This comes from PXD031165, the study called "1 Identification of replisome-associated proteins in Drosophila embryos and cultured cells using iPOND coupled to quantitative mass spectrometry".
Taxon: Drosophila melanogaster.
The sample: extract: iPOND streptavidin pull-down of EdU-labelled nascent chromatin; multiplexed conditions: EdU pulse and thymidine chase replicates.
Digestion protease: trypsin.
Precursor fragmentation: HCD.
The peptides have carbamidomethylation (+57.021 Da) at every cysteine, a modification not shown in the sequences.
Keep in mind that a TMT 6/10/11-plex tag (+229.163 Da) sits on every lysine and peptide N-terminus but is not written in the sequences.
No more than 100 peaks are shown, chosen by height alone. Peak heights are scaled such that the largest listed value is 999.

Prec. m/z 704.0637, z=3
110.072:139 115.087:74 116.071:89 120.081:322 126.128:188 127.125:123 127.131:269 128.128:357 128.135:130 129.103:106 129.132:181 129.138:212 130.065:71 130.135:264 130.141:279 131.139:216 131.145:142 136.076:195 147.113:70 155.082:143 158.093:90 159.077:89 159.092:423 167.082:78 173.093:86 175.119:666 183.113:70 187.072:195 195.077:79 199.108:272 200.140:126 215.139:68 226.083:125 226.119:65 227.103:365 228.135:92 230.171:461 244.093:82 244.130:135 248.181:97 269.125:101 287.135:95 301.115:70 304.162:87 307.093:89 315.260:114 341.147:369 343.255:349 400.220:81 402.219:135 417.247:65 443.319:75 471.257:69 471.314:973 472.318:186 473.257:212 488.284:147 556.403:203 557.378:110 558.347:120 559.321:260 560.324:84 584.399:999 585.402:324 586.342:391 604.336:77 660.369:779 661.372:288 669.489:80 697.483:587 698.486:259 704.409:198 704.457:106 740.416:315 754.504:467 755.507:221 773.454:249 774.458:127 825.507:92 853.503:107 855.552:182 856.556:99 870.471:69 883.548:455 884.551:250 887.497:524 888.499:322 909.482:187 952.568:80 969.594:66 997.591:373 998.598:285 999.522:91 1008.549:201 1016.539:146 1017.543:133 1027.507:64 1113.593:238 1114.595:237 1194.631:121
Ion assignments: y1 +R at 175.12, y2 +E at 304.16, y3 +L at 417.25, y4 +A at 488.28, y5 +A at 559.32, y6 +T at 660.37, y7 +I at 773.45, y8 +N at 887.50, y9 +E at 1016.54, y10 +P at 1113.59, b1 +L at 343.26, b2 +Q at 471.31, b3 +L at 584.40, b4 +L at 697.48, b5 +G at 754.50, b6 +E at 883.55, b7 +N at 997.59, y1-17 at 158.09, y2-17 at 287.14, y3-17 at 400.22, y4-17 at 471.26, y8-17 at 870.47, y9-17 at 999.52, a1 at 315.26, a2 at 443.32, a3 at 556.40, a4 at 669.49, a6 at 855.55, a7 at 969.59, internal TA-18 at 155.08, internal GE-28 at 159.08, internal TA at 173.09, internal GE at 187.07, internal PE-28 at 199.11, internal NI-28 at 200.14, internal IT at 215.14, internal EN-18 at 226.08, internal TAA-18 at 226.12, internal PE at 227.10, internal NI at 228.14, internal EN at 244.09, internal TAA at 244.13, internal GEN at 301.12, internal ENP at 341.15, intact tag at 230.17, tag reporter at 126.13, tag reporter at 127.13, tag reporter at 127.13, tag reporter at 128.13, tag reporter at 128.14, tag reporter at 129.13, tag reporter at 129.14, tag reporter at 130.14, tag reporter at 130.14, tag reporter at 131.14, tag reporter at 131.15, b2 M+1 at 472.32, y5 M+1 at 560.32, b3 M+1 at 585.40, y6 M+1 at 661.37, b4 M+1 at 698.49, b5 M+1 at 755.51, y7 M+1 at 774.46, a6 M+1 at 856.56, b6 M+1 at 884.55, y8 M+1 at 888.50, b7 M+1 at 998.60, y9 M+1 at 1017.54, y10 M+1 at 1114.60
Possible identities: {"LQLLGENPENITAALER": "99%"}
Calculated monoisotopic mass: 2109.1633 Da
Mass error: +2.8 ppm
Share of listed intensity explained: 79%
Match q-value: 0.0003
Precursor neutral mass: 2109.169 Da
Residues whose order the peaks leave open: none